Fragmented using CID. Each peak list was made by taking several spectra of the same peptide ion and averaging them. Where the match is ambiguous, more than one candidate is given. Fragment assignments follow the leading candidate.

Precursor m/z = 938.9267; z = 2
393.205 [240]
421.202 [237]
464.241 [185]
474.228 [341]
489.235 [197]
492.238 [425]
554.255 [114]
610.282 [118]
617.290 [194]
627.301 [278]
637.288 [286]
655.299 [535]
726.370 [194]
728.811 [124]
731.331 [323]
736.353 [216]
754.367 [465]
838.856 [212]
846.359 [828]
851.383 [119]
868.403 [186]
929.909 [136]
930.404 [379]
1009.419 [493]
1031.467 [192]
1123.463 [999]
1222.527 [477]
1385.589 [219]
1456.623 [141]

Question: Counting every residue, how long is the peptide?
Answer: Residues: 17.

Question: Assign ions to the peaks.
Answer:
y10: 1123.463
y8: 846.359
b6: 655.299
y9: 1009.419
y11: 1222.527
b7: 754.367
b5: 492.238
p-NH3^2: 930.404
b5-H2O: 474.228
y7: 731.331
b6-H2O: 637.288
a6: 627.301
a4: 393.205
b4: 421.202
y12: 1385.589
b7-H2O: 736.353
y15^2: 838.856
y5: 489.235
y6: 617.290
a7: 726.370
b9: 1031.467
b8: 868.403
a5: 464.241
y13: 1456.623
p-H2O^2: 929.909
y13^2: 728.811
b8-NH3: 851.383

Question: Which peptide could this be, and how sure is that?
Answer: SLGYAYVNYN[Deamidated]NQGDAAR
How sure: 0.90
Alternative assignments: SLGYAYVNYNN[Deamidated]QGDAAR (0.10)

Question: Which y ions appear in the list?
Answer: y5, y6, y7, y8, y9, y10, y11, y12, y13 and y15.

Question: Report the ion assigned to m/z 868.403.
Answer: The peak at m/z 868.403 is b8: the first 8 residues (SLGYAYVN), charge 1+.

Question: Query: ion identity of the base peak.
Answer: The identity of the m/z 1123.463 peak is y10: the last 10 residues (NYNNQGDAAR), charge 1+.